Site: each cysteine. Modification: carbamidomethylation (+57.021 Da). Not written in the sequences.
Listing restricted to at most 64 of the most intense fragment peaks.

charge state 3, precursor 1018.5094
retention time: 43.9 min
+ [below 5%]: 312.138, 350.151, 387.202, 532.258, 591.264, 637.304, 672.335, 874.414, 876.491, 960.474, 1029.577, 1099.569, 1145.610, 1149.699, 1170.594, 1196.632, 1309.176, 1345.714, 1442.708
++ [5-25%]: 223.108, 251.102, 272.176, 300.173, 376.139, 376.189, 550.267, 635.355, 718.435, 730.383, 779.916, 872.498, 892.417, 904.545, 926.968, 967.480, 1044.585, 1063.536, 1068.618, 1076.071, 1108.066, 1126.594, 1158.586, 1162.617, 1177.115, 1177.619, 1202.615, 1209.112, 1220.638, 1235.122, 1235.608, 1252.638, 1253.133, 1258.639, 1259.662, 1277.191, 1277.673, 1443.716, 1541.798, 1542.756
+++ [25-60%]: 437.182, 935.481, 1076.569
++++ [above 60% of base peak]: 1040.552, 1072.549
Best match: SYWLSTTAPLPM(+15.99)MPVAEEEIRPYISR
Chance of being right: 50%
Could also be: SYWLSTTAPLPMM(+15.99)PVAEEEIRPYISR, 40%
Precursor neutral mass: 3052.506 Da
Fragment matches (top candidate): 223.108 = a2 | 251.102 = b2 | 376.139 = internal PM(+15.99)M | 387.202 = internal WLS | 437.182 = b3 | 532.258 = b4-18 | 550.267 = b4 | 635.355 = y5 | 637.304 = b5 | 779.916 = y13^2 | 892.417 = b8-18 | 904.545 = y7 | 935.481 = y16-64^2 | 967.480 = y16^2 | 1040.552 = y18-64^2 | 1063.536 = y18-18^2 | 1072.549 = y18^2 | 1076.071 = y19-64^2 | 1076.569 = y19-64^2 isotope | 1099.569 = y19-17^2 | 1108.066 = y19^2 | 1126.594 = y20-64^2 | 1145.610 = y9-17 | 1158.586 = y20^2 | 1162.617 = y9 | 1177.115 = y21-64^2 | 1177.619 = y21-64^2 isotope | 1209.112 = y21^2 | 1220.638 = y22-64^2 | 1252.638 = y22^2 | 1253.133 = y22^2 isotope | 1309.176 = y23^2 | 1541.798 = y13-17

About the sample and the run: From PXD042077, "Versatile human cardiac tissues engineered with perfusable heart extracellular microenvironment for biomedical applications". Organism: Sus scrofa domesticus. Recorded for this sample: material: decellularized heart extracellular matrix hydrogel. Digestion: trypsin. The fragmentation method was HCD, and the measurements were made on Q Exactive HF.